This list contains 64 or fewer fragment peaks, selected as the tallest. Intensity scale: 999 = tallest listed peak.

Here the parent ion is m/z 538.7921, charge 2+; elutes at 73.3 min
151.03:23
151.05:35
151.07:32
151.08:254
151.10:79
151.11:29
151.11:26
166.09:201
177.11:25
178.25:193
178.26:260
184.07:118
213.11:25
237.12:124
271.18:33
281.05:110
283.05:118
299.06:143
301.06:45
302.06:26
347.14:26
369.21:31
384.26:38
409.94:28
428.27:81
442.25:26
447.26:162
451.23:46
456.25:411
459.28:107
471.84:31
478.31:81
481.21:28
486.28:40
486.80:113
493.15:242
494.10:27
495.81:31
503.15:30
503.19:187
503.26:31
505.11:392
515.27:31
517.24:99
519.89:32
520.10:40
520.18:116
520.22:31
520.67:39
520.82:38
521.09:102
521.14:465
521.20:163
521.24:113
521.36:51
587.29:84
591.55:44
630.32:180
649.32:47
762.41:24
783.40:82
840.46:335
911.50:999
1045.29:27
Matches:
#1 GTRIPLDSAF (high)
Elemental formula: C48H77N13O15 | Calculated monoisotopic mass: 1075.5662 Da | Precursor mass error: +3.2 ppm | Cleavages seen: 4 of 9 | Species: Homo sapiens | Observed mass: 1075.570 Da | Residues the ladder does not order: G1-R3, P5-S8
Matched peaks:
151.03:23 [?]
151.05:35 [?]
151.07:32 [?]
151.08:254 [?]
151.10:79 [?]
151.11:29 [?]
151.11:26 [?]
166.09:201 [y1]
177.11:25 [?]
178.25:193 [?]
178.26:260 [?]
184.07:118 [?]
213.11:25 [?]
237.12:124 [y2]
271.18:33 [?]
281.05:110 [?]
283.05:118 [?]
299.06:143 [?]
301.06:45 [?]
302.06:26 [?]
347.14:26 [?]
369.21:31 [?]
384.26:38 [?]
409.94:28 [?]
428.27:81 [b4]
442.25:26 [?]
447.26:162 [?]
451.23:46 [?]
456.25:411 [b9++]
459.28:107 [?]
471.84:31 [?]
478.31:81 [?]
481.21:28 [?]
486.28:40 [?]
486.80:113 [?]
493.15:242 [?]
494.10:27 [?]
495.81:31 [?]
503.15:30 [?]
503.19:187 [?]
503.26:31 [?]
505.11:392 [?]
515.27:31 [?]
517.24:99 [?]
519.89:32 [?]
520.10:40 [?]
520.18:116 [?]
520.22:31 [?]
520.67:39 [?]
520.82:38 [?]
521.09:102 [?]
521.14:465 [?]
521.20:163 [?]
521.24:113 [?]
521.36:51 [?]
587.29:84 [?]
591.55:44 [?]
630.32:180 [?]
649.32:47 [y6]
762.41:24 [y7]
783.40:82 [?]
840.46:335 [b8]
911.50:999 [b9]
1045.29:27 [?]

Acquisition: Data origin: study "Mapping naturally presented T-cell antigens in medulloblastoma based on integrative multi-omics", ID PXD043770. Organism of origin: Homo sapiens. Experimental condition: material: brain tumor tissue; clinical group: medulloblastoma; extract: HLA class I immunoprecipitation (W6/32). Prep note: protease digestion skipped. Spectra were recorded on Orbitrap Fusion Lumos using CID fragmentation.